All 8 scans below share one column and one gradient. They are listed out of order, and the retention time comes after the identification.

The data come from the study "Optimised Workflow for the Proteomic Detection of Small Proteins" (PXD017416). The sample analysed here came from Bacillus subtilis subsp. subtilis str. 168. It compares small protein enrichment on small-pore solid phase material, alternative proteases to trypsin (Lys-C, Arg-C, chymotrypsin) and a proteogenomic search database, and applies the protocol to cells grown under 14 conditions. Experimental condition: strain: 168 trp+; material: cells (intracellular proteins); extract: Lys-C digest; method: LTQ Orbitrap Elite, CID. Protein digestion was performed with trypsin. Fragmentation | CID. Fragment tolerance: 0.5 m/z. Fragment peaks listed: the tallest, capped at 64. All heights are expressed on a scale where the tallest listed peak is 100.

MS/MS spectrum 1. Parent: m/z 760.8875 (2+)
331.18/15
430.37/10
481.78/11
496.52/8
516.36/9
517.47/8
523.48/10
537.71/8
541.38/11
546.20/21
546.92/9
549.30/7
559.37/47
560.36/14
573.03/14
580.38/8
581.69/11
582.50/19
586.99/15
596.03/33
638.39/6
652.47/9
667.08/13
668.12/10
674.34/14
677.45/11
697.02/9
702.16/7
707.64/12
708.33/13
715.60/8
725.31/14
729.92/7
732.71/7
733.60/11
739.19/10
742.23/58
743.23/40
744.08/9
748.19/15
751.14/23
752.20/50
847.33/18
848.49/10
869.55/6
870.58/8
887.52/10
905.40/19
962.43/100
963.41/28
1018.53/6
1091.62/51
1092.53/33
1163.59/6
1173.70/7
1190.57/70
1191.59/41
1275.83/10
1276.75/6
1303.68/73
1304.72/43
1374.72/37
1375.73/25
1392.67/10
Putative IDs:
1. YANRENVDEVIAK, probability 99%
Fragment annotation: 430.37 = y_4 | 559.37 = y_5 | 674.34 = y_6 | 887.52 = y_8 | 847.33 = b_7 | 962.43 = b_8 | 481.78 = b_8(2+) | 1091.62 = b_9 | 1190.57 = b_10 | 596.03 = b_10(2+) | 1303.68 = b_11 | 652.47 = b_11(2+) | 1374.72 = b_12 | 541.38 = y_5-H2O | 869.55 = y_8-H2O | 1173.70 = b_10-NH3 | 331.18 = b_3-H2O or y_3 | 752.20 = p-H2O(2+) | 560.36 = y_5 13C | 848.49 = b_7 13C | 963.41 = b_8 13C | 1092.53 = b_9 13C | 1191.59 = b_10 13C | 1304.72 = b_11 13C | 1375.73 = b_12 13C
Elution time: 18.9 minutes

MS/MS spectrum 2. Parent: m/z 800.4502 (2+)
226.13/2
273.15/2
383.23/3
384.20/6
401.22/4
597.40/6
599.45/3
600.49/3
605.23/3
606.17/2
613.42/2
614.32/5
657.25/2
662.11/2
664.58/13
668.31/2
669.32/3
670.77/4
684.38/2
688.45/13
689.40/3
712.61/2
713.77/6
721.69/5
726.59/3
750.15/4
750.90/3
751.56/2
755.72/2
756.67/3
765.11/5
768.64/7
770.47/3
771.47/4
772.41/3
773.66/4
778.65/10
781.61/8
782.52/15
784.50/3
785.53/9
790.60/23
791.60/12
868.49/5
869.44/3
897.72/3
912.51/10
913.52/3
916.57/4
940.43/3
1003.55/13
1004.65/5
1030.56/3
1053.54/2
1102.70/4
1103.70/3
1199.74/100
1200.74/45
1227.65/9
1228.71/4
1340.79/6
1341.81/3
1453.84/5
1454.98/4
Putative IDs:
1. TGNKPVSLDSVELIK, probability 99%
Fragment annotation: 688.45 = y_6 | 916.57 = y_8 | 1003.55 = y_9 | 1102.70 = y_10 | 1199.74 = y_11 | 664.58 = y_12(2+) | 750.15 = y_14(2+) | 273.15 = b_3 | 401.22 = b_4 | 597.40 = b_6 | 684.38 = b_7 | 912.51 = b_9 | 1227.65 = b_12 | 1340.79 = b_13 | 1453.84 = b_14 | 785.53 = y_7-H2O | 383.23 = b_4-H2O | 384.20 = b_4-NH3 | 689.40 = y_6 13C | 913.52 = b_9 13C | 1004.65 = y_9 13C | 1103.70 = y_10 13C | 1200.74 = y_11 13C | 1228.71 = b_12 13C | 1341.81 = b_13 13C | 1454.98 = b_14 13C
Elution time: 32.4 minutes

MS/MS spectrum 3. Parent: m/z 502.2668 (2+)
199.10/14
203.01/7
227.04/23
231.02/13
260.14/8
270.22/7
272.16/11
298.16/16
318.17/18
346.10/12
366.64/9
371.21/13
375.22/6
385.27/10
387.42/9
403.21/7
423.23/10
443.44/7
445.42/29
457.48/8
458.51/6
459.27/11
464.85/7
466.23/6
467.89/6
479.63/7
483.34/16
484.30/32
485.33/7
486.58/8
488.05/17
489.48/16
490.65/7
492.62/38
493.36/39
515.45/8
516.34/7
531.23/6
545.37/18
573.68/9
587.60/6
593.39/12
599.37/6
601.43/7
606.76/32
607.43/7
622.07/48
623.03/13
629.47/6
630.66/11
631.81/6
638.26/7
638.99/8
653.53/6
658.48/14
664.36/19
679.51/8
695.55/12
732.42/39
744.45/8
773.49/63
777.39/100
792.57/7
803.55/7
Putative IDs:
1. TEDLGLDLK, probability 99%
Fragment annotation: 260.14 = y_2 | 375.22 = y_3 | 545.37 = y_5 | 658.48 = y_6 | 773.49 = y_7 | 387.42 = y_7(2+) | 231.02 = b_2 | 346.10 = b_3 | 459.27 = b_4 | 629.47 = b_6 | 744.45 = b_7 | 203.01 = a_2 | 318.17 = a_3 | 493.36 = p-H2O(2+)
Elution time: 34.8 minutes

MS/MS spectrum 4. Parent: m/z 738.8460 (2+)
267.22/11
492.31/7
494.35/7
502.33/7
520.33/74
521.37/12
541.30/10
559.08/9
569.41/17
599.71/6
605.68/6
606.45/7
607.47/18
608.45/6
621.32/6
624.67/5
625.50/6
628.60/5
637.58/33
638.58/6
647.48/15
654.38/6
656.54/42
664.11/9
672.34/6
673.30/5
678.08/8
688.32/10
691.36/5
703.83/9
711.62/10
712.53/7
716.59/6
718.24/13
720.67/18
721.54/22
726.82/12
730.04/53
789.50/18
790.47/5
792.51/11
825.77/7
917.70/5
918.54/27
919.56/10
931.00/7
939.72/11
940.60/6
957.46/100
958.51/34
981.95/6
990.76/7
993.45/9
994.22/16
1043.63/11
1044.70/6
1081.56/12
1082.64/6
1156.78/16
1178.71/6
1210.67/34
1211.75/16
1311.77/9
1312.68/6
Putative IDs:
1. KYDIPTAEYETF, probability 99%
Fragment annotation: 267.22 = y_2 | 688.32 = y_5 | 957.46 = y_8 | 520.33 = b_4 | 789.50 = b_7 | 918.54 = b_8 | 1081.56 = b_9 | 1210.67 = b_10 | 1311.77 = b_11 | 656.54 = b_11(2+) | 502.33 = b_4-H2O | 492.31 = a_4 | 541.30 = y_4-H2O or b_9(2+) | 730.04 = p-H2O(2+) | 521.37 = b_4 13C | 790.47 = b_7 13C | 919.56 = b_8 13C | 958.51 = y_8 13C | 1082.64 = b_9 13C | 1211.75 = b_10 13C | 1312.68 = b_11 13C
Elution time: 38.6 minutes

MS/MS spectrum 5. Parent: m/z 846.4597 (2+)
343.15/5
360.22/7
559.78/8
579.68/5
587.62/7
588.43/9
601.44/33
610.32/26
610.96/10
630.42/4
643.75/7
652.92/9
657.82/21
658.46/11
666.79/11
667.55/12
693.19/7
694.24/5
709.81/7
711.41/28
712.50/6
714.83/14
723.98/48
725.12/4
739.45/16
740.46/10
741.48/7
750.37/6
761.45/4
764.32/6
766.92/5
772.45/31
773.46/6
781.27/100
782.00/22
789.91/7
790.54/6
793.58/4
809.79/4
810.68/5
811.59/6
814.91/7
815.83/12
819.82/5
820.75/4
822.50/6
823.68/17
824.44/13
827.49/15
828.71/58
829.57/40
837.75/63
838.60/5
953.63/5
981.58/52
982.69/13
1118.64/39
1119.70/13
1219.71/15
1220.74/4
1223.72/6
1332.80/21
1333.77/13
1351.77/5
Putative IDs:
1. LGAVQNRLEHTINNL, probability 99%
Fragment annotation: 360.22 = y_3 | 711.41 = y_6 | 1223.72 = y_10 | 1351.77 = y_11 | 761.45 = y_13(2+) | 789.91 = y_14(2+) | 739.45 = b_7 | 981.58 = b_9 | 1118.64 = b_10 | 1219.71 = b_11 | 610.32 = b_11(2+) | 1332.80 = b_12 | 723.98 = b_13(2+) | 343.15 = y_3-NH3 | 822.50 = y_7-H2O | 781.27 = b_14(2+) or y_14-H2O(2+) | 837.75 = p-H2O(2+) | 712.50 = y_6 13C | 740.46 = b_7 13C | 982.69 = b_9 13C | 1119.70 = b_10 13C | 1220.74 = b_11 13C
Elution time: 29.2 minutes

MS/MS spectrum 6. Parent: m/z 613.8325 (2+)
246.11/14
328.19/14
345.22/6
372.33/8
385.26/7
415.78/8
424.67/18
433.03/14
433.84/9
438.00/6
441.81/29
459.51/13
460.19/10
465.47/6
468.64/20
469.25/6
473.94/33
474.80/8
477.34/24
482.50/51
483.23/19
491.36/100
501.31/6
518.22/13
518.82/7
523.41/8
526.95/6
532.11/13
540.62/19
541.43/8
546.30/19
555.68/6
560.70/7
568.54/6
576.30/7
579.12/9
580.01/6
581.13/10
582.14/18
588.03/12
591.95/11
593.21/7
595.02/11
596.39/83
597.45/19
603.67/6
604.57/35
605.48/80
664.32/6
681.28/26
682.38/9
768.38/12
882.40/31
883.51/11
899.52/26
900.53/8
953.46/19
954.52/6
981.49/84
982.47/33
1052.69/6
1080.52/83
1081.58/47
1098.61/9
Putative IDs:
1. GNRGPQASNVVK, probability 99%
Fragment annotation: 246.11 = y_2 | 345.22 = y_3 | 546.30 = y_5 | 899.52 = y_9 | 328.19 = b_3 | 385.26 = b_4 | 681.28 = b_7 | 768.38 = b_8 | 882.40 = b_9 | 981.49 = b_10 | 491.36 = b_10(2+) | 1080.52 = b_11 | 576.30 = y_11-H2O(2+) | 593.21 = b_6-NH3 | 664.32 = b_7-NH3 | 953.46 = a_10 | 604.57 = p-H2O(2+) | 682.38 = b_7 13C | 883.51 = b_9 13C | 900.53 = y_9 13C | 982.47 = b_10 13C | 1081.58 = b_11 13C
Elution time: 9.2 minutes

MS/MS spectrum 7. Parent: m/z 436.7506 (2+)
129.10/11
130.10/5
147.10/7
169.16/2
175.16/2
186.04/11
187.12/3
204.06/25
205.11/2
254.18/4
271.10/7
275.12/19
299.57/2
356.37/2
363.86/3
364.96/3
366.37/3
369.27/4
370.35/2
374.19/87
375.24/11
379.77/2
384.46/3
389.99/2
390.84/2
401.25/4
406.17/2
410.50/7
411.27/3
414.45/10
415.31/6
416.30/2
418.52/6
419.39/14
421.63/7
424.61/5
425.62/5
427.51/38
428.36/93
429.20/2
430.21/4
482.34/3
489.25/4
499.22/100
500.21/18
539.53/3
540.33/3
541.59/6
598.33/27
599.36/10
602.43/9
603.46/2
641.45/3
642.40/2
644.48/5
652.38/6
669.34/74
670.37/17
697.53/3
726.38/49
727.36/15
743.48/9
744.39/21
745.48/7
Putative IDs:
1. NRLDVAGK, probability 99%
Fragment annotation: 147.10 = y_1 | 204.06 = y_2 | 275.12 = y_3 | 374.19 = y_4 | 489.25 = y_5 | 602.43 = y_6 | 271.10 = b_2 | 499.22 = b_4 | 598.33 = b_5 | 669.34 = b_6 | 726.38 = b_7 | 129.10 = y_1-H2O | 186.04 = y_2-H2O | 254.18 = b_2-NH3 | 652.38 = b_6-NH3 | 427.51 = p-H2O(2+) | 375.24 = y_4 13C | 500.21 = b_4 13C | 599.36 = b_5 13C | 603.46 = y_6 13C | 670.37 = b_6 13C | 727.36 = b_7 13C
Elution time: 10.2 minutes

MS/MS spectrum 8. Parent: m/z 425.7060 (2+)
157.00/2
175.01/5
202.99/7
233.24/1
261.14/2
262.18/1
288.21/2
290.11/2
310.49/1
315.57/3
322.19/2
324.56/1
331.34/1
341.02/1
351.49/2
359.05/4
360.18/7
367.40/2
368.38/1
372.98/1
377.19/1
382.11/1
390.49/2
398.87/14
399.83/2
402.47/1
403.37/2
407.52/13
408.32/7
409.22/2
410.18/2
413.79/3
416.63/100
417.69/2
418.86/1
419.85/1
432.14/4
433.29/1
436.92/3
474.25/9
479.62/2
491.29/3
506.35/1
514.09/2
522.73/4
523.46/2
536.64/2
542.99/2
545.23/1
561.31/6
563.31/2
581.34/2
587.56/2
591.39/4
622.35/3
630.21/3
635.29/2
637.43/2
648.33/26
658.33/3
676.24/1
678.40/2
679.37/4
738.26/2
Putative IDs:
1. SDSSWIR, probability 99%
Fragment annotation: 288.21 = y_2 | 474.25 = y_3 | 561.31 = y_4 | 648.33 = y_5 | 202.99 = b_2 | 157.00 = y_1-H2O | 359.05 = b_4-H2O | 658.33 = b_6-H2O | 416.63 = p-H2O(2+)
Elution time: 21.1 minutes